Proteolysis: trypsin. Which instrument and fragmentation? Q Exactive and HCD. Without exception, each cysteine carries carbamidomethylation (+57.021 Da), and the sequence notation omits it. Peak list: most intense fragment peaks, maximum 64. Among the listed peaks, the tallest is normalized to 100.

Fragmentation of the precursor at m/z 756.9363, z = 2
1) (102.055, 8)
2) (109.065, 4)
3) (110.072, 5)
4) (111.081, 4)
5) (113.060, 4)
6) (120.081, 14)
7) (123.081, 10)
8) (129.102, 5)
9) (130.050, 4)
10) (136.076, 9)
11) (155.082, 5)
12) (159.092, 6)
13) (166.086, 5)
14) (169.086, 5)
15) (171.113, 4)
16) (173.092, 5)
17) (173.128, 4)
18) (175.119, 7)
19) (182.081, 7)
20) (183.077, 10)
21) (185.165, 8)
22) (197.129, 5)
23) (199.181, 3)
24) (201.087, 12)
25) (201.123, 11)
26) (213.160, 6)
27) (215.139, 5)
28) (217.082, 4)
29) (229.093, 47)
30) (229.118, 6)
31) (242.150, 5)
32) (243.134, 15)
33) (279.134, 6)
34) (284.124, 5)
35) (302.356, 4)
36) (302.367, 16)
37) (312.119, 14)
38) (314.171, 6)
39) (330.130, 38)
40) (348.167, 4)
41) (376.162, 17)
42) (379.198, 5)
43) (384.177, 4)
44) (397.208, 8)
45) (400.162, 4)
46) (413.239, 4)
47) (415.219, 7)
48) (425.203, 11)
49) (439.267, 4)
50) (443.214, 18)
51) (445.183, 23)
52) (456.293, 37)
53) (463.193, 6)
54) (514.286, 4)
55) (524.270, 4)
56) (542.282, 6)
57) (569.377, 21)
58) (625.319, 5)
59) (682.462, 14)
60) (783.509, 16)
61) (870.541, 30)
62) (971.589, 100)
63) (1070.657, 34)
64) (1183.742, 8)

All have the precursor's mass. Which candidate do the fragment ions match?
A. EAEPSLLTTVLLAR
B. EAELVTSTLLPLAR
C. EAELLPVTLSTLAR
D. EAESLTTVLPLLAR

B fits best. Looking at matched b and y ions, we get 4 for A, 13 for B, 6 for C and 6 for D.

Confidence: almost certain
Marked peaks: 175.119 = y1, 456.293 = y4, 569.377 = y5, 682.462 = y6, 783.509 = y7, 870.541 = y8, 971.589 = y9, 1070.657 = y10, 1183.742 = y11, 201.087 = b2, 330.130 = b3, 443.214 = b4, 542.282 = b5, 439.267 = y4-NH3, 183.077 = b2-H2O, 312.119 = b3-H2O, 425.203 = b4-H2O, 524.270 = b5-H2O, 625.319 = b6-H2O, 102.055 = a1, 173.092 = a2, 415.219 = a4, 514.286 = a5, 173.128 = int. VT-CO, 185.165 = int. LV-CO, 197.129 = int. TL-H2O, 201.123 = int. VT, 213.160 = int. LV, 215.139 = int. TL, 243.134 = int. EL, 314.171 = int. AEL, 413.239 = int. AELV